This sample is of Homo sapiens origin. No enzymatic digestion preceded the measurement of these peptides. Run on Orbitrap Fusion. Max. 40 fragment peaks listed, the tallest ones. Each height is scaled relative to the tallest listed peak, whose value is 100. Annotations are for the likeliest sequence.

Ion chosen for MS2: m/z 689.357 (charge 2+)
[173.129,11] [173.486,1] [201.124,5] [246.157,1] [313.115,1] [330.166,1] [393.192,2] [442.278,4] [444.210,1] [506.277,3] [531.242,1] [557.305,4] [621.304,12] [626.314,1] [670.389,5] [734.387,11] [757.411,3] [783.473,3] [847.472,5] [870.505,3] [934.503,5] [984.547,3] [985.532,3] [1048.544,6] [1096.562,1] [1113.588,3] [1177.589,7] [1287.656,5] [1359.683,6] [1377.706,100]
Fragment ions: a2+ (173.129), b2+ (201.124), y2+ (246.157), b3+ (330.166), y3+ (393.192), y4-CH4SO+ (442.278), b4+ (444.210), y4+ (506.277), b5+ (531.242), y5-CH4SO+ (557.305), y5+ (621.304), b6-H2O+ (626.314), y6-CH4SO+ (670.389), y6+ (734.387), b7+ (757.411), y7-CH4SO+ (783.473), y7+ (847.472), y8-CH4SO+ (870.505), y8+ (934.503), y9-CH4SO+ (984.547), y9+ (1048.544), y10-CH4SO+ (1113.588), y10+ (1177.589), precursor+ (1377.706)
Peptide: SLENSLIDIM(ox)RA (0.99)
Calculated mass: 1376.6970 Da
Explained intensity: 92%
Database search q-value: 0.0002
Protein match: Cytoplasmic polyadenylation element-binding protein 2 (CPEB2, Q7Z5Q1)
Protein positions: 254-265
Precursor neutral mass: 1376.699 Da
Order not fixed by the main ion series: S1-L2, R11-A12